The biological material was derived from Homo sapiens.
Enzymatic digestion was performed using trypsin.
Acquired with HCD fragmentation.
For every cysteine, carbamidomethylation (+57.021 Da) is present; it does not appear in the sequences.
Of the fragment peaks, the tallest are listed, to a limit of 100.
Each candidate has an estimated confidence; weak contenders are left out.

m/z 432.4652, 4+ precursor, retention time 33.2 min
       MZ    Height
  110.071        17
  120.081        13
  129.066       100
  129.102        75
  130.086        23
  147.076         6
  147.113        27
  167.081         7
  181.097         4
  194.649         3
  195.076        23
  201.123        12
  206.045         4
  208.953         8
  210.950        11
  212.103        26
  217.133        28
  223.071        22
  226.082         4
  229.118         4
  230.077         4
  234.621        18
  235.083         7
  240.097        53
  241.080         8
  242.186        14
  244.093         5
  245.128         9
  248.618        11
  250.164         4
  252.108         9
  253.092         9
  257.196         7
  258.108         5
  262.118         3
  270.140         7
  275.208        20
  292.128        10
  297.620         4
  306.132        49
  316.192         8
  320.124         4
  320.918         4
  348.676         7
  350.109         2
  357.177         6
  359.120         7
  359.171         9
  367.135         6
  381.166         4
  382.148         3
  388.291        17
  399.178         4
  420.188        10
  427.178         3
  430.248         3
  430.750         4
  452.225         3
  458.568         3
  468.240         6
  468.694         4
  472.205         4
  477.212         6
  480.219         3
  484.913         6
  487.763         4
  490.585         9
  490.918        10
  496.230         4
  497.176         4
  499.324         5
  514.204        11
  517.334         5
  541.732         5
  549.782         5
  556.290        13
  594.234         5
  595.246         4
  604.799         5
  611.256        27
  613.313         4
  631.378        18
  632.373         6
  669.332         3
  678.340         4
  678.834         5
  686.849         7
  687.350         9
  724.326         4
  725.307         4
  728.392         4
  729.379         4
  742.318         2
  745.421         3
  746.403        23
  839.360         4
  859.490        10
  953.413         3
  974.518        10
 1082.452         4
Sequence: EQPFNHDIN(deam)NELKK
Match confidence: very high
Modifications: deamidation on N9; Molecular formula: C75H115N21O26; Theoretical neutral mass: 1725.8322 Da; Protein match: Inactive peptidyl-prolyl cis-trans isomerase FKBP6 (FKBP6, O75344); Protein positions: 282-295; Measured neutral mass: 1725.832 Da; Stretches of unproven order: E1-Q2
Annotation: 110.071 imm(H), 120.081 imm(F), 129.102 y1-H2O, 130.086 y1-NH3, 147.113 y1, 194.649 y3++, 240.097 b2-H2O, 241.080 b2-NH3, 250.164 y4-H2O++, 257.196 y2-H2O, 258.108 b2, 275.208 y2, 316.192 y5++, 357.177 internal NEL, 359.120 internal N(deam)NE, 359.171 internal PFN, 367.135 internal NHD, 388.291 y3, 399.178 internal FNH, 430.248 y7++, 472.205 internal IN(deam)NE, 480.219 internal NHDI, 487.763 y8++, 490.585 y12+++, 490.918 y12+++ iso1, 496.230 internal PFNH, 499.324 y4-H2O, 514.204 internal FNHD, 517.334 y4, 556.290 y9++, 604.799 y10-NH3++, 611.256 internal PFNHD, 613.313 y10++, 631.378 y5, 686.849 y11++, 687.350 y11++ iso1, 728.392 y6-H2O, 729.379 y6-NH3, 746.403 y6, 859.490 y7, 974.518 y8